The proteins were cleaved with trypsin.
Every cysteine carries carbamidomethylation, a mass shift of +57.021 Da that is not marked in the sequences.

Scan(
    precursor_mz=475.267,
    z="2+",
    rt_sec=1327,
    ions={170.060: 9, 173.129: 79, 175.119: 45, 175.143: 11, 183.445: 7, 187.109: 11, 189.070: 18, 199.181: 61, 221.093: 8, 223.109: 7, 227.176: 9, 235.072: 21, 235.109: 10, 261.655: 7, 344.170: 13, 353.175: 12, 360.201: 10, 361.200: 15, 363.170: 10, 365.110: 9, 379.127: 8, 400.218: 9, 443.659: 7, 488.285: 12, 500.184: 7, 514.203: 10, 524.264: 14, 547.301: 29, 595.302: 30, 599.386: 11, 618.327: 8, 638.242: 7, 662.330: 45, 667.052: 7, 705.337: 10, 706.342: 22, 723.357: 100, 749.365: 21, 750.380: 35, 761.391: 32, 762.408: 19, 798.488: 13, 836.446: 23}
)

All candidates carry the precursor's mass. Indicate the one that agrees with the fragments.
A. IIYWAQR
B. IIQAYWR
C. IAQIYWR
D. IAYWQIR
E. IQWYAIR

The answer is B.

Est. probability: 99%
Assignments: 723.357 y5 | 199.181 a2 | 175.119 y1 | 595.302 y4 | 836.446 y6 | 361.200 y2 | 524.264 y3 | 344.170 y2-NH3 | 363.170 internal-QAY | 227.176 b2